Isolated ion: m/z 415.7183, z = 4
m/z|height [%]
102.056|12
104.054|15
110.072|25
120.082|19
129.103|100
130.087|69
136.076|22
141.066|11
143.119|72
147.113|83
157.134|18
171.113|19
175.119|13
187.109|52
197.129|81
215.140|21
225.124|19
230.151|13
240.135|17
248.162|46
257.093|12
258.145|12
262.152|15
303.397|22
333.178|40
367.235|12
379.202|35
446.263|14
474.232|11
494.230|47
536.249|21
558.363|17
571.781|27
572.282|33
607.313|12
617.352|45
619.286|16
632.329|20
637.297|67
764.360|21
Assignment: ELGIEKDDKDAIGEK
Probability correct: 0.90
Elemental formula: C70H118N18O28
Calculated mass: 1658.8363 Da
Bonds covered: 5 of 14
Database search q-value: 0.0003
Protein: Lon protease homolog, mitochondrial (Lon, Q7KUT2)
Organism: Drosophila melanogaster
Residues the ladder does not order: E1-K9, G13-E14
Assignments: 147.113 (y1) | 333.178 (y3) | 446.263 (y4) | 632.329 (y6) | 572.282 (b10++) | 129.103 (y1-H2O) | 130.087 (y1-NH3) | 258.145 (y2-H2O) | 225.124 (b2-H2O) | 102.056 (a1) | 215.140 (a2)

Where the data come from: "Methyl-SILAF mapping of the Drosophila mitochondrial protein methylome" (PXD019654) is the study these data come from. This sample is of Drosophila melanogaster origin. Proteins were subjected to digestion with trypsin. Fragmentation was done with HCD.